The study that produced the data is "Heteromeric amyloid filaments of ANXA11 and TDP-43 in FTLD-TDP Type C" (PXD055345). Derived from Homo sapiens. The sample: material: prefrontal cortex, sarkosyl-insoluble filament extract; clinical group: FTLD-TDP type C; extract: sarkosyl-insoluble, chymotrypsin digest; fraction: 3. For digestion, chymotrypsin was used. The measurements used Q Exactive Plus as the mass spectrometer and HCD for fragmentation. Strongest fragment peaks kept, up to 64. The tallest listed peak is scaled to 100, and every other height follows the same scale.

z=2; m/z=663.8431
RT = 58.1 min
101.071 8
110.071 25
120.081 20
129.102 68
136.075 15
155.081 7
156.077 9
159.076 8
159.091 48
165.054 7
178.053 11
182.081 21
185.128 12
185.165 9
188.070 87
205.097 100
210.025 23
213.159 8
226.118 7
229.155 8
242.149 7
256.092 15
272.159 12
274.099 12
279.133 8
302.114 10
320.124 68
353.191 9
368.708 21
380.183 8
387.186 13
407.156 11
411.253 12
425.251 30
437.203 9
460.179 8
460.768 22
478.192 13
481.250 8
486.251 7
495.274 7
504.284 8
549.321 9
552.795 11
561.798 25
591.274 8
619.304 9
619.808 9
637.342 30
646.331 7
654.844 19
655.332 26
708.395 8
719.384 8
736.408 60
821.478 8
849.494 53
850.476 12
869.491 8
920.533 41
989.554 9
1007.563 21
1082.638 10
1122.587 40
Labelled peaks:
101.071 immonium Q
110.071 immonium H
159.076 internal AS
159.091 immonium W
185.128 internal IA
185.165 internal VI-CO
205.097 y1
213.159 internal VI
272.159 internal IAS
302.114 y2-H2O
320.124 y2
353.191 b3
368.708 b7 2+
387.186 internal IASD
407.156 y3
425.251 b8 2+
460.179 y4-H2O
460.768 b9 2+
478.192 y4
481.250 b4
495.274 b10-H2O 2+
504.284 b10 2+
552.795 b11-H2O 2+
561.798 b11 2+
591.274 y5
637.342 b6
654.844 precursor-H2O 2+
655.332 precursor-NH3 2+
719.384 b7-NH3
736.408 b7
849.494 b8
920.533 b9
989.554 b10-H2O
1007.563 b10
1122.587 b11
Best hit: KSHQGVVIASDW (99%)
Elemental formula: C59H91N17O18
Bond coverage: 8 of 11
From protein: WD repeat-containing protein 37 (WDR37, Q9Y2I8)
Precursor neutral mass: 1325.672 Da